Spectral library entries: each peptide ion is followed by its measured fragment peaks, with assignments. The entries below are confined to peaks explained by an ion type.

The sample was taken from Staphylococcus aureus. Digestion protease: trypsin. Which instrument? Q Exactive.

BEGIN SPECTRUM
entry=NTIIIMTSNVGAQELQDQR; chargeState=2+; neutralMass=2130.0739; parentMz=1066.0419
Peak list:
- mz:175.12 ab:4 y1
- mz:198.09 ab:7 b2-H2O
- mz:216.10 ab:14 b2
- mz:301.19 ab:15 a3
- mz:303.18 ab:40 y2
- mz:311.17 ab:27 b3-H2O
- mz:329.18 ab:64 b3
- mz:418.20 ab:13 y3
- mz:424.25 ab:14 b4-H2O
- mz:442.27 ab:53 b4
- mz:546.26 ab:19 y4
- mz:555.35 ab:18 b5
- mz:659.35 ab:12 y5
- mz:686.39 ab:7 b6
- mz:788.39 ab:13 y6
- mz:899.42 ab:5 y7-NH3
- mz:916.45 ab:13 y7
- mz:987.49 ab:21 y8
- mz:1027.48 ab:6 y9-NH3
- mz:1044.51 ab:100 y9
- mz:1087.58 ab:11 b10
- mz:1143.58 ab:25 y10
- mz:1257.62 ab:24 y11
- mz:1344.65 ab:32 y12
- mz:1445.70 ab:44 y13
- mz:1576.74 ab:34 y14
- mz:1689.83 ab:18 y15
- mz:1802.90 ab:8 y16
END SPECTRUM
Probability: 99%

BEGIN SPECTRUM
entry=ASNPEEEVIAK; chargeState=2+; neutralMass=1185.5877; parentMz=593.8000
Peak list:
- mz:129.10 ab:2 y1-H2O
- mz:130.09 ab:1 y1-NH3
- mz:131.08 ab:2 a2
- mz:141.07 ab:1 b2-H2O
- mz:147.11 ab:3 y1
- mz:199.11 ab:1 int(PE-CO)
- mz:202.08 ab:2 int(SN)
- mz:218.15 ab:5 y2
- mz:227.10 ab:3 int(PE)
- mz:255.11 ab:3 b3-H2O
- mz:331.23 ab:5 y3
- mz:356.15 ab:4 int(PEE)
- mz:358.16 ab:1 int(EEV)
- mz:430.30 ab:5 y4
- mz:448.74 ab:4 y8-H2O++
- mz:485.19 ab:9 int(PEEE)
- mz:506.25 ab:2 y9-NH3++
- mz:514.77 ab:3 y9++
- mz:559.34 ab:4 y5
- mz:584.26 ab:13 int(PEEEV)
- mz:670.37 ab:2 y6-H2O
- mz:688.39 ab:11 y6
- mz:697.34 ab:6 int(PEEEVI)
- mz:799.42 ab:4 y7-H2O
- mz:817.43 ab:11 y7
- mz:896.47 ab:1 y8-H2O
- mz:914.48 ab:100 y8
- mz:1028.52 ab:6 y9
END SPECTRUM
Probability: 99%

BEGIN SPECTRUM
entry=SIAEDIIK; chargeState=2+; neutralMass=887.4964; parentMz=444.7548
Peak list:
- mz:129.10 ab:3 y1-H2O
- mz:130.09 ab:2 y1-NH3
- mz:147.11 ab:5 y1
- mz:173.09 ab:2 int(AE-CO)
- mz:173.13 ab:96 a2
- mz:185.13 ab:1 int(IA)
- mz:201.09 ab:4 int(AE)
- mz:201.12 ab:27 b2
- mz:229.12 ab:4 int(DI)
- mz:242.19 ab:1 y2-H2O
- mz:245.08 ab:3 int(ED)
- mz:260.20 ab:12 y2
- mz:272.16 ab:1 b3
- mz:316.11 ab:31 int(AED)
- mz:342.20 ab:1 int(DII)
- mz:358.16 ab:4 int(EDI)
- mz:373.28 ab:6 y3
- mz:383.19 ab:1 b4-H2O
- mz:401.20 ab:18 b4
- mz:429.20 ab:26 int(IAED)
- mz:488.31 ab:8 y4
- mz:617.35 ab:8 y5
- mz:688.39 ab:100 y6
- mz:801.47 ab:2 y7
END SPECTRUM
Probability: 99%